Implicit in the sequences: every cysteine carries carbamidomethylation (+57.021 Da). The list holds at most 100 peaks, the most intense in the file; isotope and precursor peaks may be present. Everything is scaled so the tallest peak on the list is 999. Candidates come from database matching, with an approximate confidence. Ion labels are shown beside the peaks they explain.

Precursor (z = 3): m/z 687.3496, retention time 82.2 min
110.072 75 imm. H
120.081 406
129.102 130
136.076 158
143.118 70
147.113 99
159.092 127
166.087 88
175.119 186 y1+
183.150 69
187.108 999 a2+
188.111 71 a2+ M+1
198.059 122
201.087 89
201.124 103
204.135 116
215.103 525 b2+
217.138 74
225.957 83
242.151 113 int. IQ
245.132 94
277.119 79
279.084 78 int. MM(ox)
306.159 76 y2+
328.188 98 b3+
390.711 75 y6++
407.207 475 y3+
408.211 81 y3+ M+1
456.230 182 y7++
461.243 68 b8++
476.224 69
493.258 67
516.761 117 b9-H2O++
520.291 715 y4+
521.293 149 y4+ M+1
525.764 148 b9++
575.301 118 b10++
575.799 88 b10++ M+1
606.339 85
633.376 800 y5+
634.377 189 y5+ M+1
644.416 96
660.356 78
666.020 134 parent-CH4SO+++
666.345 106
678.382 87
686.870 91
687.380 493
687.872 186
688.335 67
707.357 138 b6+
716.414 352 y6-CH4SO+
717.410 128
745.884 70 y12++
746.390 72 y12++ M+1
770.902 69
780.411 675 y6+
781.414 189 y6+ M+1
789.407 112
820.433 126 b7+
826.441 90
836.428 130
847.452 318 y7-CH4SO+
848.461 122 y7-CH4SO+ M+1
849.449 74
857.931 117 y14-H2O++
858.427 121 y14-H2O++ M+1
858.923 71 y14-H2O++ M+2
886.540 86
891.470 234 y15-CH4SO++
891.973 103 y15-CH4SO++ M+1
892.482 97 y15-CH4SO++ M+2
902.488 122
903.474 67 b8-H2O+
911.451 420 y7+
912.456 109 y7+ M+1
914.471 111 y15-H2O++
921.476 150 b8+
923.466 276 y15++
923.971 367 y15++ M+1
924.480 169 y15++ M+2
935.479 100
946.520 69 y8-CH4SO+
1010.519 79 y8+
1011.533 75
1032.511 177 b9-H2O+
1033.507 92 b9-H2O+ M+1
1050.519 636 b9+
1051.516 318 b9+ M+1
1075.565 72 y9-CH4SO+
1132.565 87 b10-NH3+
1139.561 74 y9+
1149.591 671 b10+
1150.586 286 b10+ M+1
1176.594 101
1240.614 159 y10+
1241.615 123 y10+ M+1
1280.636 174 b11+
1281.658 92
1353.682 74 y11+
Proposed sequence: DVIQNHLTEVMM(ox)LLTMR [0.99]
Modifications: oxidation on M12; Precursor mass error: +0.3 ppm; Share of listed intensity explained: 74%; Order taken from the database: D1-V2, Q4-N5

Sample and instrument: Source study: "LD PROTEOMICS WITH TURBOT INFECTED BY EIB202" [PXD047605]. Source species: Scophthalmus maximus. Conditions of this sample: material: liver lipid droplets; time: 48 hours post-injection; treatment: PBS injection (control). The sample was digested using trypsin. Fragmentation was carried out by HCD, with Q Exactive HF as the instrument.